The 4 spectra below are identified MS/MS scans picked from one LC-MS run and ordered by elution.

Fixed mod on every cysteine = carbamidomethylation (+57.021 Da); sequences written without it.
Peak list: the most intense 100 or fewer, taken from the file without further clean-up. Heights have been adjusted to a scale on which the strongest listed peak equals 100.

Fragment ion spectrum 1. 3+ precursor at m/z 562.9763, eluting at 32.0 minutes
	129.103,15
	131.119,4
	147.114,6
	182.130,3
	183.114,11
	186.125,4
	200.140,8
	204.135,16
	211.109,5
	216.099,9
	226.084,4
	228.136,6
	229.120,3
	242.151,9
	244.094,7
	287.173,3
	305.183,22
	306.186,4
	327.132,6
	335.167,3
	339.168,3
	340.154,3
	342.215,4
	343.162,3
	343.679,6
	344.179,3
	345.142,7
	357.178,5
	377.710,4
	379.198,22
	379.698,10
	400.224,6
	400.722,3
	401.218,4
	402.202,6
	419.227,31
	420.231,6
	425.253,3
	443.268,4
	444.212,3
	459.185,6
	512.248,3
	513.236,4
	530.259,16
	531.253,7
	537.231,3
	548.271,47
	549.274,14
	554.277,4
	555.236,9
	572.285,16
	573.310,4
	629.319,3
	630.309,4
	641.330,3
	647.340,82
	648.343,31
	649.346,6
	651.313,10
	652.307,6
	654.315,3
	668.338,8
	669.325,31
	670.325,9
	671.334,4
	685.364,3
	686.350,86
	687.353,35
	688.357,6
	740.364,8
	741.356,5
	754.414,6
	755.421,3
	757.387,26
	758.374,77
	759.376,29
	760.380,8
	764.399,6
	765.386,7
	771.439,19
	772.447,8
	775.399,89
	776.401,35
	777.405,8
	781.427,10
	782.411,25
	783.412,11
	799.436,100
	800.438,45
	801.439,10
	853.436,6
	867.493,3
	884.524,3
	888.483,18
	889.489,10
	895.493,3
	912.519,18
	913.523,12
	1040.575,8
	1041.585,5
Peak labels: 147.114 (y1), 204.135 (y2), 305.183 (y3), 419.227 (y4), 548.271 (y5), 647.340 (y6), 775.399 (y7), 888.483 (y8), 342.215 (b3), 443.268 (b4), 686.350 (b6), 343.679 (b6(2+)), 799.436 (b7), 400.224 (b7(2+)), 912.519 (b8), 1040.575 (b9), 129.103 (y1-18), 186.125 (y2-18), 287.173 (y3-18), 401.218 (y4-18), 402.202 (y4-17), 530.259 (y5-18), 630.309 (y6-17), 757.387 (y7-18), 758.374 (y7-17), 379.198 (y7-18(2+)), 425.253 (b4-18), 668.338 (b6-18), 669.325 (b6-17), 335.167 (b6-17(2+)), 781.427 (b7-18), 782.411 (b7-17), 895.493 (b8-17), 771.439 (a7), 884.524 (a8), 200.140 (int(NL-28)), 211.109 (int(VE-18)), 216.099 (int(NT)), 226.084 (int(EN-18)), 228.136 (int(NL)), 229.120 (int(VE)), 242.151 (int(LQ)), 244.094 (int(EN)), 327.132 (int(NTE-18)), 339.168 (int(ENL-18)), 343.162 (int(VEN)), 345.142 (int(NTE)), 357.178 (int(ENL)), 444.212 (int(VNTE)), 459.185 (int(NTEN)), 306.186 (y3+i), 344.179 (b6(2+)+i), 379.698 (y7-18(2+)+i), 400.722 (b7(2+)+i), 420.231 (y4+i), 549.274 (y5+i), 648.343 (y6+i), 649.346 (y6+2i), 670.325 (b6-17+i), 671.334 (b6-17+2i), 687.353 (b6+i), 688.357 (b6+2i), 759.376 (y7-17+i), 760.380 (y7-17+2i), 772.447 (a7+i), 776.401 (y7+i), 777.405 (y7+2i), 783.412 (b7-17+i), 800.438 (b7+i), 801.439 (b7+2i), 889.489 (y8+i), 913.523 (b8+i), 1041.585 (b9+i)
Proposed sequence: KVNTENLLQVENTGK (very strong, 99%)
Intensity explained: 89%; Order not shown by the fragments: K1-N3, E5-N6

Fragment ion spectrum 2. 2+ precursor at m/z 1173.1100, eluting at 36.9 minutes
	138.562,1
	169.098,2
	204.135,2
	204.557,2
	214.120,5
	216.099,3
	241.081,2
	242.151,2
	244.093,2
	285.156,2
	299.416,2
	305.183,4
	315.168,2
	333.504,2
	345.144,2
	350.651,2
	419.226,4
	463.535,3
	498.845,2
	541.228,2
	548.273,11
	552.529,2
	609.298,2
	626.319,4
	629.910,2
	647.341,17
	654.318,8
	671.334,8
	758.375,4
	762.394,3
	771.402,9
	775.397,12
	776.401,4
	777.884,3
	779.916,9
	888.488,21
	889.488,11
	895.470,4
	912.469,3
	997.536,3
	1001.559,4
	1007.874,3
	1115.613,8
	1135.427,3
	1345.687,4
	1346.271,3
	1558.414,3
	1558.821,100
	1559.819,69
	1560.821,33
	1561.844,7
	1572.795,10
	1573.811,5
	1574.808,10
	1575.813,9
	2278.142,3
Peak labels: 204.135 (y2), 305.183 (y3), 419.226 (y4), 548.273 (y5), 647.341 (y6), 775.397 (y7), 888.488 (y8), 1001.559 (y9), 1115.613 (y10), 1345.687 (y12), 1558.821 (y14), 779.916 (y14(2+)), 758.375 (y7-17), 771.402 (y14-17(2+)), 285.156 (b2-18), 214.120 (int(VN)), 216.099 (int(NT)), 242.151 (int(LQ)), 244.093 (int(EN)), 315.168 (int(VNT)), 345.144 (int(NTE)), 776.401 (y7+i), 889.488 (y8+i), 1559.819 (y14+i), 1560.821 (y14+2i)
Proposed sequence: [+42.0106]-FLENLKVNTENLLQVENTGK (strong, 85%); or FLENLK[+42.0106]VNTENLLQVENTGK (very weak, 5%)
Intensity explained: 74%; Order not shown by the fragments: F1-K6, V7-N8, T9-E10, G19-K20

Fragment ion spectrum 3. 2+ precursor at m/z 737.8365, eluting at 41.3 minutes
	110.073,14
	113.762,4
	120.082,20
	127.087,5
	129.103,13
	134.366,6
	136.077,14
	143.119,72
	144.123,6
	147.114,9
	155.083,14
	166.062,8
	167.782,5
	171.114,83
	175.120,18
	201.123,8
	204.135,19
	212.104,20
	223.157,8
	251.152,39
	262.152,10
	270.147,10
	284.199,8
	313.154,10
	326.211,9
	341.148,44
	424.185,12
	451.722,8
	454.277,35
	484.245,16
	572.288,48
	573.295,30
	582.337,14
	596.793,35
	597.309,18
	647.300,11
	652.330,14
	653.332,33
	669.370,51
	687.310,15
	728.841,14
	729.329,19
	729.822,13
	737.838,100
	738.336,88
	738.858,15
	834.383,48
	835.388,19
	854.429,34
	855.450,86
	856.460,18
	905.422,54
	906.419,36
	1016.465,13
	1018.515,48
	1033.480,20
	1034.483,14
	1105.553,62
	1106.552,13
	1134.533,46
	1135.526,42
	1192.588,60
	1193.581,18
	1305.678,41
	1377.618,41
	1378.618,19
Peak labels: 175.120 (y1), 262.152 (y2), 572.288 (y4), 687.310 (y5), 834.383 (y6), 905.422 (y7), 1033.480 (y8), 1134.533 (y9), 1377.618 (y12), 155.083 (b2), 212.104 (b3), 341.148 (b4), 424.185 (b5-18), 127.087 (a2), 313.154 (a4), 729.329 (precursor-17(2+)), 737.838 (precursor(2+)), 120.082 (immonium F), 136.077 (immonium Y), 573.295 (y4+i), 738.336 (precursor(2+)+i), 835.388 (y6+i), 906.419 (y7+i), 1034.483 (y8+i), 1378.618 (y12+i)
Proposed sequence: PGGQ[+0.9840]TQAFDFYSR (very strong, 99%)
Intensity explained: 42%; Order not shown by the fragments: F10-Y11

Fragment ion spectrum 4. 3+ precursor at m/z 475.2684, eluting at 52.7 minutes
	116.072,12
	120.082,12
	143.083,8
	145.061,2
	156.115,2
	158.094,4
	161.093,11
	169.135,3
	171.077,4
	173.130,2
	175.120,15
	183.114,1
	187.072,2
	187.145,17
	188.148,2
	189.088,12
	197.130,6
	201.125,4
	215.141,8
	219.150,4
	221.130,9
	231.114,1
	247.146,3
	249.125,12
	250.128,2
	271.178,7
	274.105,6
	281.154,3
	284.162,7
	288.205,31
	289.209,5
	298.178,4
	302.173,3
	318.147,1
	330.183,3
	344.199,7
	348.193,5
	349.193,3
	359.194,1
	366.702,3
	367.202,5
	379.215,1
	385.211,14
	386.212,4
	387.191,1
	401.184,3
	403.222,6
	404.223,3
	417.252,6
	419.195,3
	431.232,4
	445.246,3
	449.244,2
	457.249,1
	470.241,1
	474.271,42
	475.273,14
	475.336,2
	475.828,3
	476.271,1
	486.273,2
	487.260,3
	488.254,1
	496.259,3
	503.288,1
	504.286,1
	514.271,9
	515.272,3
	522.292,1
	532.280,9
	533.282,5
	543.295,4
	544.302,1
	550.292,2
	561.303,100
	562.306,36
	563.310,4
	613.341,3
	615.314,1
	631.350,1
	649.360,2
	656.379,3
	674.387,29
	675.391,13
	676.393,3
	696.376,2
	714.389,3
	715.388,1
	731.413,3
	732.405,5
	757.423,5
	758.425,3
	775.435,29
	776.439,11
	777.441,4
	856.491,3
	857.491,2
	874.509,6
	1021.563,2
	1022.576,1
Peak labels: 175.120 (y1), 288.205 (y2), 417.252 (y3), 561.303 (y5), 281.154 (y5(2+)), 674.387 (y6), 775.435 (y7), 874.509 (y8), 189.088 (b2), 302.173 (b3), 403.222 (b4), 550.292 (b5), 649.360 (b6), 158.094 (y1-17), 271.178 (y2-17), 457.249 (y4-17), 543.295 (y5-18), 656.379 (y6-18), 757.423 (y7-18), 379.215 (y7-18(2+)), 856.491 (y8-18), 171.077 (b2-18), 284.162 (b3-18), 385.211 (b4-18), 532.280 (b5-18), 631.350 (b6-18), 732.405 (b7-18), 161.093 (a2), 522.292 (a5), 145.061 (int(SG)), 173.130 (int(VT-28)), 183.114 (int(VT-18)), 187.072 (int(GE)), 187.145 (int(TL-28)), 197.130 (int(TL-18)), 201.125 (int(VT)), 215.141 (int(TL)), 219.150 (int(FV-28)), 221.130 (int(TF-28)), 231.114 (int(TF-18)), 247.146 (int(FV)), 249.125 (int(TF)), 274.105 (int(SGE)), 330.183 (int(TFV-18)), 348.193 (int(TFV)), 359.194 (int(TLSG)), 387.191 (int(LSGE)), 449.244 (int(TFVT)), 120.082 (immonium F), 188.148 (int(TL-28)+i), 250.128 (int(TF)+i), 289.209 (y2+i), 349.193 (int(TFV)+i), 386.212 (b4-18+i), 404.223 (b4+i), 533.282 (b5-18+i), 544.302 (y5-18+i), 562.306 (y5+i), 563.310 (y5+2i), 675.391 (y6+i), 676.393 (y6+2i), 758.425 (y7-18+i), 776.439 (y7+i), 777.441 (y7+2i), 857.491 (y8-18+i)
Proposed sequence: STLTFVTLSGELR (very strong, 98%)
Intensity explained: 77%; Order not shown by the fragments: S1-T2, S9-G10

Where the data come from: The sample originates from Homo sapiens. Fragmentation was carried out by HCD.